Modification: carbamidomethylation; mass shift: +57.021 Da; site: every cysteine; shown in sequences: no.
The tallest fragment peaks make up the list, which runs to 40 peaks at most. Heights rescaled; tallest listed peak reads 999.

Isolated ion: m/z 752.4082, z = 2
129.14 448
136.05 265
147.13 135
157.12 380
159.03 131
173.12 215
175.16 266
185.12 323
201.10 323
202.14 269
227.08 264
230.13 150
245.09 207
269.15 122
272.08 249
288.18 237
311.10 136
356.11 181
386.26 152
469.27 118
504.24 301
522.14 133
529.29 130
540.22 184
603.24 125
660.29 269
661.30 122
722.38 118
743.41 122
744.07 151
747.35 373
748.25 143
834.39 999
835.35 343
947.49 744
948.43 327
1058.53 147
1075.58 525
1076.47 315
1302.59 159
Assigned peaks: a2 at 157.12, y1 at 175.16, b2 at 185.12, b3 at 272.08, y2 at 288.18, y4 at 504.24, a5 at 529.29, b5-NH3 at 540.22, y5 at 603.24, y6 at 660.29, y6 isotope at 661.30, parent-H2O 2+ at 743.41, y7 at 747.35, y7 isotope at 748.25, y8 at 834.39, y8 isotope at 835.35, y9 at 947.49, y9 isotope at 948.43, y10-NH3 at 1058.53, y10 at 1075.58, y10 isotope at 1076.47, y12-NH3 at 1302.59
Matches:
  ALSR(cit)QLSSGVSEIR - strong, 85%
  ALSRQ(deam)LSSGVSEIR - very weak, 10%
Modifications: citrullination on R4
Protein: Heat shock protein beta-1 (HSPB1, P04792)
Residues: 76-89
Organism: Homo sapiens
Order taken from the database: A1-L2, S11-E12

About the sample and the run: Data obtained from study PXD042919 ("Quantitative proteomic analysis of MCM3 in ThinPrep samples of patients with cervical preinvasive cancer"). Sampled organism(s): Homo sapiens. Sample details: material: cervical cytology cells (ThinPrep liquid-based sample); method: Orbitrap Fusion Lumos, DDA. Enzymatic digestion was performed using trypsin. The fragment scans are low resolution (about ±0.5 m/z).